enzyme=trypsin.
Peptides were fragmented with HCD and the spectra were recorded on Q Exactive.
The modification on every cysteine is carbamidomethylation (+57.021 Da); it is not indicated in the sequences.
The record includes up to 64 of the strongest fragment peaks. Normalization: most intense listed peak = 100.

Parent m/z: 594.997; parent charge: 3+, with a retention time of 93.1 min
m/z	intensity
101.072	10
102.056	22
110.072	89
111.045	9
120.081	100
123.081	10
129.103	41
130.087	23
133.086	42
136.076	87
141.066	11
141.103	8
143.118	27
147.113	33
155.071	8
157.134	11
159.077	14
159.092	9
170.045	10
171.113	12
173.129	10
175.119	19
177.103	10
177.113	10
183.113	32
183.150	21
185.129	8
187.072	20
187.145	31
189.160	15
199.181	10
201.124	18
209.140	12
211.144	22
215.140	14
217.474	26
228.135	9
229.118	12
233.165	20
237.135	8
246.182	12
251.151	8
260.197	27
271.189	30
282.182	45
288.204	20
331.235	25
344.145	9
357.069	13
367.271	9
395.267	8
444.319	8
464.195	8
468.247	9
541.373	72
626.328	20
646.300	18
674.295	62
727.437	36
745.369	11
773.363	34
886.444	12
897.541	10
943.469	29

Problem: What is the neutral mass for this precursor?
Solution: 1781.969 Da = 3 × (m/z − 1.00728).

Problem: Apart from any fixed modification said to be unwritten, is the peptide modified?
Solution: Yes, it bears cyclisation to pyroglutamate on the N-terminus.

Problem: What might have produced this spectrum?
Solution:
#1 [Gln->pyro-Glu]-QVYYHVLGLGEPLALK 99%

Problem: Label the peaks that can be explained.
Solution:
147.113  y1
260.197  y2
331.235  y3
444.319  y4
541.373  y5
271.189  y5++
727.437  y7
897.541  y9
674.295  b5
773.363  b6
886.444  b7
943.469  b8
129.103  y1-H2O
130.087  y1-NH3
183.113  a2
646.300  a5
745.369  a6
143.118  internal-LG-CO
157.134  internal-LA-CO
159.077  internal-GE-CO
171.113  internal-LG
183.150  internal-PL-CO
185.129  internal-LA
187.072  internal-GE
209.140  internal-HV-CO
211.144  internal-PL
228.135  internal-GLG
237.135  internal-HV
282.182  internal-PLA
395.267  internal-PLAL
464.195  internal-YYH
101.072  imm. Q
102.056  imm. E
110.072  imm. H
136.076  imm. Y

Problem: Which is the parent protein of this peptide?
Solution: Nurim (NRM, Q8IXM6), residues 169 to 184.

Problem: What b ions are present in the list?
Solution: b5, b6, b7 and b8.

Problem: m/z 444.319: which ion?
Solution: At m/z 444.319: y4, corresponding to the last 4 residues (LALK), charge 1+.

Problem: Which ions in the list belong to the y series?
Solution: y1, y2, y3, y4, y5, y7 and y9.